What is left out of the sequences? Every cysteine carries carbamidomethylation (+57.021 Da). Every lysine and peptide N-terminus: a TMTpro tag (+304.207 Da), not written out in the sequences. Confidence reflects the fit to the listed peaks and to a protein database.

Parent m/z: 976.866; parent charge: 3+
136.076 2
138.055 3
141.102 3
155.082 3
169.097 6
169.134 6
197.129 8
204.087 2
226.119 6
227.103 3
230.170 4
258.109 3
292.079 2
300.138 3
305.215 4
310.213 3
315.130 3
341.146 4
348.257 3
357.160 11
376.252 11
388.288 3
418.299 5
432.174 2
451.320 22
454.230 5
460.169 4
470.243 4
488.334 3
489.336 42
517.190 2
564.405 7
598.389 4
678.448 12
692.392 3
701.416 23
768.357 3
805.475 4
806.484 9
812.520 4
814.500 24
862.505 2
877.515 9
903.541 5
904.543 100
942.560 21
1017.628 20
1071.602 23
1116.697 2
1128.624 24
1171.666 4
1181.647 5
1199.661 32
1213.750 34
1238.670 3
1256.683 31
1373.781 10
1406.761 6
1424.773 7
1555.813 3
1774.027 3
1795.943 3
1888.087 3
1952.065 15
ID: AIPDLQEGAGPAMCPVLPENLK
Reliability: 99%
Modified residues: only the fixed ones | Chemical formula: C117[13C]14H216N28[15N]4O38S2 | Backbone bonds with an ion: 18 of 21 | Precursor neutral mass: 2927.576 Da
Peak labels: 451.320: y1+, 564.405: y2+, 678.448: y3+, 904.543: y5+, 1017.628: y6+, 1116.697: y7+, 1213.750: y8+, 1373.781: y9+, 376.252: b1+, 489.336: b2+, 701.416: b4+, 814.500: b5+, 942.560: b6+, 1071.602: b7+, 1128.624: b8+, 1199.661: b9+, 1256.683: b10+, 1424.773: b12+, 1555.813: b13+, 1181.647: b9-H2O+, 1238.670: b10-H2O+, 1406.761: b12-H2O+, 348.257: a1+, 1171.666: a9+, 141.102: internal PA-CO, 155.082: internal GP, 169.097: internal PA, 169.134: internal PV-CO, 197.129: internal PV, 226.119: internal AGP, 227.103: internal PE, 258.109: internal QE, 292.079: internal MC, 300.138: internal PAM, 310.213: internal PVL, 315.130: internal QEG, 341.146: internal PEN, 357.160: internal CPV, 454.230: internal PDLQ, 460.169: internal PAMC, 470.243: internal CPVL, 305.215: tag ion

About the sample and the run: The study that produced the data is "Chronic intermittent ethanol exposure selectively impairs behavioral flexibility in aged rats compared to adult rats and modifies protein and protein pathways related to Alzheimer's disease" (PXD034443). Source species: Rattus norvegicus. The sample: material: hippocampus; time: young adult (8 weeks old at start); tmt mix: ethanol gavage and water gavage rats; fraction: 2. Protease used: trypsin. Tandem mass spectra were obtained on Q Exactive HF.